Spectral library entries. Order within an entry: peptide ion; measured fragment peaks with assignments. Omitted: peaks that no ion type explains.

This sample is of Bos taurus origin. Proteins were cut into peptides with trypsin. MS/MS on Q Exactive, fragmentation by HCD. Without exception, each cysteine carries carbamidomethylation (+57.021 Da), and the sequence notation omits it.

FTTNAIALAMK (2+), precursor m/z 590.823
147.113 59 y1
221.128 97 a2
231.113 46 b2-H2O
249.123 30 b2
278.153 23 y2
349.190 34 y3
533.310 69 y5
646.395 56 y6
831.478 64 y8
932.523 100 y9
Reliability: almost certain, 99%

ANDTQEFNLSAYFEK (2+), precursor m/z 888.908
147.113 49 y1
186.088 28 b2
258.109 30 internal QE
258.144 29 y2-H2O
276.157 23 y2
301.115 44 b3
384.151 30 b4-H2O
402.162 39 b4
423.226 66 y3
586.286 53 y4
657.323 47 y5
659.262 22 b6
744.358 96 y6
857.444 45 y7
971.498 69 y8
1118.544 95 y9
1247.598 100 y10
1358.635 20 y11-NH3
1375.647 40 y11
Reliability: almost certain, 99%

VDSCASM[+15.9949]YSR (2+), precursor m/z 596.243
175.118 46 y1
187.108 35 a2
215.103 59 b2
572.249 40 y4
659.278 93 y5
730.316 100 y6
913.383 33 y8-CH4SO
977.382 49 y8
1092.404 64 y9
Reliability: almost certain, 99%